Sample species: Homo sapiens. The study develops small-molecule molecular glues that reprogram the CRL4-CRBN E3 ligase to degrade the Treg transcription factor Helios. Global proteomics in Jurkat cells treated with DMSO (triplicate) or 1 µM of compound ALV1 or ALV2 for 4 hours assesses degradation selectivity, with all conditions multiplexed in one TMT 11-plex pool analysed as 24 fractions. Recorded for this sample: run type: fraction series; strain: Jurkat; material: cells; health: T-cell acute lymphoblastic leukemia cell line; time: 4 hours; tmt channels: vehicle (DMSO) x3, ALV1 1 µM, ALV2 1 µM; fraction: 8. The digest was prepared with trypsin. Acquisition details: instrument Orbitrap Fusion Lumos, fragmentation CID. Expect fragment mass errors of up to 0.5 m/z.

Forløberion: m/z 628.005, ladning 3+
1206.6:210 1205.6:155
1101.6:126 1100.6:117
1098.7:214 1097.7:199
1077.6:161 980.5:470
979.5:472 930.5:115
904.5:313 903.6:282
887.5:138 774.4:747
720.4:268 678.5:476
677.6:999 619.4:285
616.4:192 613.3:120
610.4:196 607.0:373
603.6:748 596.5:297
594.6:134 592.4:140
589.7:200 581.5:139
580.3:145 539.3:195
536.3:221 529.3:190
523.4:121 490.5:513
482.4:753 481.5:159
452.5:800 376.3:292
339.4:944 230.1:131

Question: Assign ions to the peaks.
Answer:
376.3,y1
523.4,y2
580.3,y3
677.6,y4
339.4,y4²⁺
903.6,y6
452.5,y6²⁺
979.5,b6
490.5,b6²⁺
539.3,b7²⁺
1205.6,b8
603.6,b8²⁺
481.5,b6-H2O²⁺
594.6,y11³⁺ or b8-H2O²⁺
678.5,y4+i

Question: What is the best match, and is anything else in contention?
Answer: TDFK[TMT6plex]EEPEPGFK[TMT6plex]
P(correct): 0.99

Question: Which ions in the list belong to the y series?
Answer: y1, y2, y3, y4 and y6.

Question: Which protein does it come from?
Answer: Glutamine--tRNA ligase (QARS1, P47897), residues 617 to 628.

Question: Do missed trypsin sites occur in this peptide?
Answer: Missed cleavages: 1; C-terminal to K4.

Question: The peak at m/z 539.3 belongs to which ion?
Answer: The annotation at m/z 539.3 is b7²⁺, which stands for the first 7 residues (TDFKEEP), charge 2+.